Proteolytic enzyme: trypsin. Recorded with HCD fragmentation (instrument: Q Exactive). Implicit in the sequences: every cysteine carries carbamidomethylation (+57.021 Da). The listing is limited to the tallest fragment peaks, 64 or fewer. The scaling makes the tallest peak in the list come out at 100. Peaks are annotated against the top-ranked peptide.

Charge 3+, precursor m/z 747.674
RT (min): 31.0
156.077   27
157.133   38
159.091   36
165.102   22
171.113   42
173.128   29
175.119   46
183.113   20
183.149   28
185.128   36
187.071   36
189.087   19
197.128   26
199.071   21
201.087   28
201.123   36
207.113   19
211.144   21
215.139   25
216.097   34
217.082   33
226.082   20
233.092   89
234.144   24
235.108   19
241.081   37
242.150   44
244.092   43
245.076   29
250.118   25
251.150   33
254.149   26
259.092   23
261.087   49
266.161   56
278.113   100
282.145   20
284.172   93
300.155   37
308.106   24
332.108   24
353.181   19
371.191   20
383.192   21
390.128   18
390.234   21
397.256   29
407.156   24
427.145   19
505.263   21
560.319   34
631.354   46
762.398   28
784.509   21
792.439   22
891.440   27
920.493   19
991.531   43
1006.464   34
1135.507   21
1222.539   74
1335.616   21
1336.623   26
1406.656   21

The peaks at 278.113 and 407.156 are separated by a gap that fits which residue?
Peak-to-peak difference 129.043; matches glutamate (E), residue mass 129.043.

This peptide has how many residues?
Number of residues: 19.

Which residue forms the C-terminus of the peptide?
Lysine, K.

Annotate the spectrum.
b2 278.11
y2 284.17
y10 1222.54
y2-H2O 266.16
b2-NH3 261.09
y5 631.35
GLA internal 242.15
EGL internal 300.16
y4 560.32
y8 1006.46
y3 397.26
y6 762.40
y7 891.44
y11 iso1 1336.62
a2 250.12
SED internal 332.11
b3 407.16
y12 1406.66
y9 1135.51
y11 1335.62
EGL-H2O internal 282.15
EGLA internal 371.19
b3-NH3 390.13

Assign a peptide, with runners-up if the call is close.
YNEEEGLALSEDEMAYLHK [secure]